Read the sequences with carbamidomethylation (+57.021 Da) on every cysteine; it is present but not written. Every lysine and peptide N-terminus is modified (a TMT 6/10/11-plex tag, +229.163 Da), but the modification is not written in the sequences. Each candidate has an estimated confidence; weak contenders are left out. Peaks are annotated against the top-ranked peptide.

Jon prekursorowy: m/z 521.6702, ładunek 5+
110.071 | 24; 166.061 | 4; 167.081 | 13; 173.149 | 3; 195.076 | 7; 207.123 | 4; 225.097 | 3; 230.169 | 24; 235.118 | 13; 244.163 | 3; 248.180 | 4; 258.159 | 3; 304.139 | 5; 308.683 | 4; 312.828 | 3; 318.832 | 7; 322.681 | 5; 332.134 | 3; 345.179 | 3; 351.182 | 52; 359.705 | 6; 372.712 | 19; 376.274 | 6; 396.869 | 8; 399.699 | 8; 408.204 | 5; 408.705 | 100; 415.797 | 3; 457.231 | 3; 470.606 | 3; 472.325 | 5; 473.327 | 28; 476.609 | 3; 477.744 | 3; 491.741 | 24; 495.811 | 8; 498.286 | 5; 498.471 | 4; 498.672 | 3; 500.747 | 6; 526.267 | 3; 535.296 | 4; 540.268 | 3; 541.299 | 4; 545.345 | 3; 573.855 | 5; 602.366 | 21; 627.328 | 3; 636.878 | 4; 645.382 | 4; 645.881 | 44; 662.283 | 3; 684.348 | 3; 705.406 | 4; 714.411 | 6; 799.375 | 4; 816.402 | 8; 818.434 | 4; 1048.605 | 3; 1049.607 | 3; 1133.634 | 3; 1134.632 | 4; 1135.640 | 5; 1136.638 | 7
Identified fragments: 408.71 b5++; 645.88 y8++; 473.33 y2; 230.17 tag ion; 110.07 imm. H; 491.74 b7-H3PO4++; 602.37 y7++; 235.12 internal PH; 399.70 b5-H2O++; 816.40 b5; 495.81 y4++; 714.41 y9++; 376.27 y1; 573.86 y6++; 498.29 b2-NH3; 322.68 b3++; 207.12 internal PH-CO; 636.88 y8-H2O++; 705.41 y9-H2O++; 799.38 b5-NH3; 627.33 b3-NH3; 684.35 b4-NH3; 457.23 b6++; 258.16 b2++; 545.35 y5++; 540.27 b8-H3PO4++; 476.61 y9+++; 415.80 y3++; 225.10 internal HS
Proposed sequence: REEGDPS[+79.9663]PHSGGVCKPK [0.95]
Mods: phosphorylation on S7
Elemental formula: C99[13C]12H182N28[15N]3O36PS
Mass error: +0.4 ppm
Matched intensity: 63%
Cleavages seen: 13 of 16
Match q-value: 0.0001
Source protein: Nuclear receptor corepressor 1 (NCOR1, O75376)
Location: 2309-2325
Precursor neutral mass: 2603.315 Da

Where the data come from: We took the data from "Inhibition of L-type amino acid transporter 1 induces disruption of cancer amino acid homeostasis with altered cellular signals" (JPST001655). The biological source of the sample is Homo sapiens. Conditions of this sample: material: biliary tract cancer cells; strain: KKU-100; time: 15 min; extract: Fe(III)-IMAC phosphopeptide enrichment. Peptides were produced with trypsin as the protease. What were the spectra measured on? Q Exactive.